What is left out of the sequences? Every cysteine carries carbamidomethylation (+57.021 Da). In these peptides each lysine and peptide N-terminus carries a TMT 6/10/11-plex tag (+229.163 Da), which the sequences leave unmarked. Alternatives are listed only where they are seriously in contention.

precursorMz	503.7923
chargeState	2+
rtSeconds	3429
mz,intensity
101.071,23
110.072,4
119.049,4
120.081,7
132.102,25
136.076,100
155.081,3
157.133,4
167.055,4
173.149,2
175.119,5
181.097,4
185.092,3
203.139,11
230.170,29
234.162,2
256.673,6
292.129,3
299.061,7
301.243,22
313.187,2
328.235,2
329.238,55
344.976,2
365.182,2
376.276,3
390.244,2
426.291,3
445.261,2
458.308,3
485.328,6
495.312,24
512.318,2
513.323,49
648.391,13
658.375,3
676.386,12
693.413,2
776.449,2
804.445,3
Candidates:
1. VPSYQAL (confidence 0.99)
Formula: C44[13C]4H76N9[15N]O13 | Calculated monoisotopic mass: 1005.5698 Da | Error: +0.3 ppm | Matched intensity: 84% | Cleavages seen: 6 of 6 | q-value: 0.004 | From protein: Collagen alpha-1(VI) chain (COL6A1, P12109) | Protein positions: 1006-1012 | Protein's organism: Homo sapiens | Cleavage: one end was not made by the enzyme | Residues whose order the peaks leave open: none
Fragment annotation: {"imm Q": 101.071, "y(1)+": 132.102, "imm Y": 136.076, "internal-PS": 185.092, "y(2)+": 203.139, "whole tag": 230.170, "internal-YQ": 292.129, "a(1)+": 301.243, "y(3)-H2O+": 313.187, "b(1)+": 329.238, "b(2)+": 426.291, "a(3)+": 485.328, "b(3)-H2O+": 495.312, "b(3)+": 513.323, "a(4)+": 648.391, "b(4)-H2O+": 658.375, "b(4)+": 676.386, "a(5)+": 776.449, "b(5)+": 804.445}

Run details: The origin of the sample is Homo sapiens. Sample details: run type: fraction series; material: corneal stroma tissue (surgical lenticule); clinical group: myopia; tmt channels: low myopia (3 pools) and high myopia (3 pools); fraction: fraction 5. The digesting enzyme was trypsin. The peptide ions were fragmented by HCD; the mass spectrometer was Q Exactive.